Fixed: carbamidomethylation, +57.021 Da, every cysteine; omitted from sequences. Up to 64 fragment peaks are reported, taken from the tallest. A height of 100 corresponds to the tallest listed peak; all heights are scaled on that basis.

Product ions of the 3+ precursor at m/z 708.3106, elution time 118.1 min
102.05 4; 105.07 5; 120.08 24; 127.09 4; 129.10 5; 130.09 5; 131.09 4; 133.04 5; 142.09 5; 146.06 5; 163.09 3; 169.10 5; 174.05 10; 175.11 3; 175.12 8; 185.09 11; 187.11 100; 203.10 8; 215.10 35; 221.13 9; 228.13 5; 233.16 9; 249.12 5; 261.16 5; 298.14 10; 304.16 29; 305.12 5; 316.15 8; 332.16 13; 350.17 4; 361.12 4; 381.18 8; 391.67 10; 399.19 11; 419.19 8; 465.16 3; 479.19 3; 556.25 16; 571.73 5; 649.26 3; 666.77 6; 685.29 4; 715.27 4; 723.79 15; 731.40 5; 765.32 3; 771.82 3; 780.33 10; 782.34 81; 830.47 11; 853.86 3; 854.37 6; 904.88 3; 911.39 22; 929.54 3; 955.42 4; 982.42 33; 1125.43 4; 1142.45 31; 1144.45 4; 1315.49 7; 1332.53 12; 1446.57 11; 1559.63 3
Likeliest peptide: DVTTFLNW(+3.99)CAEPEHDER
Confidence in the match: highly likely, 90%
Precursor mass error: +1.8 ppm; Explained intensity: 85%; Protein match: Cytochrome c1, heme protein, mitochondrial (CYT1, P07143); Protein positions: 250-266; Protein's organism: Saccharomyces cerevisiae; Stretches of unproven order: D1-V2
Fragment assignments:
187.11,a2
782.34,y6
215.10,b2
982.42,y8
1142.45,y9
304.16,y2
120.08,imm. F
911.39,y7
556.25,y4
723.79,y11^2
332.16,TTF-H2O internal
1332.53,y10
185.09,TT-H2O internal
399.19,b4-H2O
1446.57,y11
391.67,y6^2
780.33,y12^2
298.14,b3-H2O
233.16,FL-CO internal
221.13,TF-CO internal
175.12,y1
203.10,TT internal
419.19,y3
316.15,b3
1315.49,y10-NH3
666.77,y10^2
249.12,TF internal
571.73,y9^2
228.13,LN internal
305.12,NW(+3.99) internal
133.04,imm. C(cam)
261.16,FL internal
685.29,y5
350.17,TTF internal
102.05,imm. E
1125.43,y9-NH3
715.27,y11-NH3^2
361.12,CAE internal
465.16,NW(+3.99)C internal
853.86,y13^2
479.19,PEHD internal
771.82,y12-NH3^2
765.32,y6-NH3

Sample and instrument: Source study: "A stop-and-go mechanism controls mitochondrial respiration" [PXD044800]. The sample under study is from Saccharomyces cerevisiae. Sample conditions: material: mitochondria. Proteins were digested with trypsin. Instrument = Orbitrap Exploris 480.